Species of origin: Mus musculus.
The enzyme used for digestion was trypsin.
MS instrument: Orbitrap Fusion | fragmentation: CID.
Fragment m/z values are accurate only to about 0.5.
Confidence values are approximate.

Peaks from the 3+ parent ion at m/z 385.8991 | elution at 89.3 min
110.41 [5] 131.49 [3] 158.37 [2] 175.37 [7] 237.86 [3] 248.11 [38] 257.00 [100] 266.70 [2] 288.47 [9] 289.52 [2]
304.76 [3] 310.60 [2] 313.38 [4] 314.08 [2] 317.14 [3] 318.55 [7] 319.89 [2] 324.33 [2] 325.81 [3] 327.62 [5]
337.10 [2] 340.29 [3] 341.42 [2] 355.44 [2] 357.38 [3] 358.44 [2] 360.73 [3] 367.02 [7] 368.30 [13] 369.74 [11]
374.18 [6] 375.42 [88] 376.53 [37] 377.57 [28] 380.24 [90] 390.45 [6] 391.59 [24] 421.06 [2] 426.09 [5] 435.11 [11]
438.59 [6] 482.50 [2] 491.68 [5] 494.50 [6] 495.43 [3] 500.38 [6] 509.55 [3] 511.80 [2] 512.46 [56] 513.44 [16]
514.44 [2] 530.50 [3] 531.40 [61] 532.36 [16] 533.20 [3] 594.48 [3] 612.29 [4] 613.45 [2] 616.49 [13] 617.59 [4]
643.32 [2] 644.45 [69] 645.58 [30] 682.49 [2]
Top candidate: [TMT6plex]-FPGIHSLR, high, 99%
Modified residues: a TMT 6/10/11-plex tag on the N-terminus | Calculated mass: 1154.6763 Da | Explained intensity: 66% | Bonds covered: 7 of 7 | Protein match: Platelet-derived growth factor receptor beta (Pdgfrb, P05622) | Position in protein: 991-998 | Precursor neutral mass: 1154.675 Da | Residues the ladder does not order: none
Fragment ions:
175.37,y1
257.00,y4++
288.47,y2
313.38,y5++
357.38,y3-H2O
375.42,y3
380.24,p-H2O+++
390.45,y7++
391.59,b5++
435.11,b6++
512.46,y4
531.40,b3
532.36,b3 isotope
644.45,b4
645.58,b4 isotope
682.49,y6